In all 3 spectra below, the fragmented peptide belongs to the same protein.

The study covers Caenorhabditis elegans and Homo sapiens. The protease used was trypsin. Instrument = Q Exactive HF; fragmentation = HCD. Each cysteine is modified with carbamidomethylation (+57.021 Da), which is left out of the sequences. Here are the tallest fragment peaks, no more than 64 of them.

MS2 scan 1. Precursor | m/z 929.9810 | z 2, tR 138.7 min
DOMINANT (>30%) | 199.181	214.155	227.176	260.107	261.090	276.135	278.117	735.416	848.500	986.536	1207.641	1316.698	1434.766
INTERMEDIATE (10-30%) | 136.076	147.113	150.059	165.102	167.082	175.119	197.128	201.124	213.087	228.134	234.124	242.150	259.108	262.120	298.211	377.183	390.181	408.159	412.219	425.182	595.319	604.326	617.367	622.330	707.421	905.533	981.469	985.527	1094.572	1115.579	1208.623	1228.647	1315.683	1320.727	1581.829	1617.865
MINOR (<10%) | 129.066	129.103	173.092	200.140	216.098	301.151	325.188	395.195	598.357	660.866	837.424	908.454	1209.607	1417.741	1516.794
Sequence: LLATQAHLGSTNLNFQM - almost certain, 99%
Labelled peaks: y1 150.059, int AT 173.092, a2 199.181, int NL-CO 200.140, int TN 216.098, b2 227.176, int NL 228.134, int NF-CO 234.124, y2-H2O 260.107, y2-NH3 261.090, int NF 262.120, int FQ 276.135, y2 278.117, b3 298.211, int ATQ 301.151, y3-NH3 408.159, y3 425.182, b12-H2O 2+ 595.319, b6 598.357, b12 2+ 604.326, b13 2+ 660.866, a7 707.421, b7 735.416, b8 848.500, b9 905.533, b12 1207.641, b13 1320.727, b14-NH3 1417.741, b14 1434.766, b15 1581.829

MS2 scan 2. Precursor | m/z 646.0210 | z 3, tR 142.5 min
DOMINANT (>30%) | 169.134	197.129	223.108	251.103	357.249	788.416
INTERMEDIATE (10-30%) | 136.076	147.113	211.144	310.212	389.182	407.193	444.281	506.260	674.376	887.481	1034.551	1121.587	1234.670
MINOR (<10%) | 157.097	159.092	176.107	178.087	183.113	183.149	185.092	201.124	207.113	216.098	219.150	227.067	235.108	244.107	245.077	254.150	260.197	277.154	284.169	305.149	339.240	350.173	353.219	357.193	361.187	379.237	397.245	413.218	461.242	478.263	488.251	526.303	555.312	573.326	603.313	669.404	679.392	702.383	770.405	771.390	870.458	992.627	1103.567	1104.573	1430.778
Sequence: SYVGVPVISFVNTESPLK - almost certain, 99%
Labelled peaks: imm Y 136.076, y1 147.113, int VG 157.097, int VP-CO 169.134, int IS-H2O 183.113, int PL-CO 183.149, int SP 185.092, int VP 197.129, int IS 201.124, int SF-CO 207.113, int PL 211.144, int NT 216.098, a2 223.108, int SF 235.108, b2 251.103, int GVP 254.150, y2 260.197, int PVI 310.212, y3-H2O 339.240, b3 350.173, int VGVP 353.219, y3 357.249, int FVN 361.187, b4-H2O 389.182, int PVIS 397.245, b4 407.193, y4 444.281, a5 478.263, b5-H2O 488.251, b5 506.260, y5-H2O 555.312, y5 573.326, b6 603.313, y6 674.376, b7 702.383, y7-H2O 770.405, y7-NH3 771.390, y7 788.416, y8-NH3 870.458, y8 887.481, y9 1034.551, y10-H2O 1103.567, y10 1121.587, y11 1234.670, y13 1430.778

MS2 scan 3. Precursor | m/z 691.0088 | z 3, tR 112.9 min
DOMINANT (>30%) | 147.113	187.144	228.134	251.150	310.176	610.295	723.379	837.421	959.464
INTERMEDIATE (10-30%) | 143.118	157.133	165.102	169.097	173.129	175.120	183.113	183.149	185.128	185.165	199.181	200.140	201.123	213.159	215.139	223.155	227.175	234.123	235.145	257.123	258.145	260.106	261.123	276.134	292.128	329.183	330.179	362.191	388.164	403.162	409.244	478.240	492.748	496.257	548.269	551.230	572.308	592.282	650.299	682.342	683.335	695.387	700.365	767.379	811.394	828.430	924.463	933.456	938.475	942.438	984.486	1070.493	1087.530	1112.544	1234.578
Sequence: HLGSTNLNFQMQQYVYK - almost certain, 99%
Labelled peaks: y1 147.113, int NL-CO 200.140, a2 223.155, int NL 228.134, b2 251.150, int QQ 257.123, int LGS 258.145, int QM 260.106, int FQ 276.134, int QY 292.128, y2 310.176, int TNL 329.183, b7 2+ 362.191, int QMQ 388.164, y3 409.244, b5-H2O 478.240, b9 2+ 492.748, b5 496.257, b10-NH3 2+ 548.269, int MQQY 551.230, y4 572.308, b6-H2O 592.282, b6 610.295, y5-NH3 683.335, a7 695.387, y5 700.365, b7 723.379, y6-NH3 811.394, y6 828.430, b8 837.421, y7-NH3 942.438, y7 959.464, b9 984.486, y8-NH3 1070.493, y8 1087.530, b10 1112.544

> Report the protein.
Small ribosomal subunit protein uS2 (rps-0, P46769, Caenorhabditis elegans).

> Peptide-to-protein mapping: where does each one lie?
LLATQAHLGSTNLNFQM (18-34), HLGSTNLNFQMQQYVYK (24-40), SYVGVPVISFVNTESPLK (138-155).

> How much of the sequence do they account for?
15% of the sequence (41 out of 276 residues).